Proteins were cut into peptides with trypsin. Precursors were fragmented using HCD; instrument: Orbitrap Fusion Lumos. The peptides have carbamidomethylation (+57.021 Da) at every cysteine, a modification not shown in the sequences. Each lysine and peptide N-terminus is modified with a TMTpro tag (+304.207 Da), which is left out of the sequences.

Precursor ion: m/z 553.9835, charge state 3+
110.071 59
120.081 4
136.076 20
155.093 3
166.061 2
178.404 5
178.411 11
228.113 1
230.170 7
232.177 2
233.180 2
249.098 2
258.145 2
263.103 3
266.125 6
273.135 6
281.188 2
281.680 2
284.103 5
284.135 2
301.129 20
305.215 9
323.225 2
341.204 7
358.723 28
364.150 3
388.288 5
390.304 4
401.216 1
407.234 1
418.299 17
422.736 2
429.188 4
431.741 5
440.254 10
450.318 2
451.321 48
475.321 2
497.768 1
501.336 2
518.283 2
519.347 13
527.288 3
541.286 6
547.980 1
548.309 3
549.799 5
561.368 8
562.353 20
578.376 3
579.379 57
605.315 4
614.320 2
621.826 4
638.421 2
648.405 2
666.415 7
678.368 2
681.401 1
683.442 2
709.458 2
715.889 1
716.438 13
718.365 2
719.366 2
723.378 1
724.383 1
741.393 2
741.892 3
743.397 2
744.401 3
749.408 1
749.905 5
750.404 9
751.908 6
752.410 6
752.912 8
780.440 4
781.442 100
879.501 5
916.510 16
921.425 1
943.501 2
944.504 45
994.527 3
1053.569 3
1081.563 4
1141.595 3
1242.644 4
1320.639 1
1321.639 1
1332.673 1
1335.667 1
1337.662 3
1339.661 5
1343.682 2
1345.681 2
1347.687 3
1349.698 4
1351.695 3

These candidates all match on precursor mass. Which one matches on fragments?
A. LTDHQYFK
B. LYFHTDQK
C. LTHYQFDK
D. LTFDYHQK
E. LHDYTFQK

Candidate D: LTFDYHQK. Series b and y, matched ions: 7 for A, 8 for B, 7 for C, 19 for D and 8 for E.

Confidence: almost certain
Identified fragments: b4 (781.442), imm H (110.071), y2 (579.379), y1 (451.321), b5 (944.504), y3^2+ (358.723), y2-17 (562.353), internal-YH (301.129), imm Y (136.076), b1 (418.299), a5 (916.510), b2 (519.347), y3 (716.438), y4^2+ (440.254), whole tag (305.215), y2-18 (561.368), b3 (666.415), internal-YH-28 (273.135), b6^2+ (541.286), internal-HQ (266.125), y4 (879.501), y4-17^2+ (431.741), imm F (120.081), a1 (390.304), b7^2+ (605.315), y7^2+ (621.826), internal-YHQ (429.188), b6 (1081.563), y7 (1242.644), parent-17^3+ (548.309), y5 (994.527), internal-TFD (364.150), a6 (1053.569), internal-FD (263.103), y6 (1141.595), b2-18 (501.336), y2-17^2+ (281.680), a3 (638.421), b3-18 (648.405), y5^2+ (497.768), parent-18^3+ (547.980)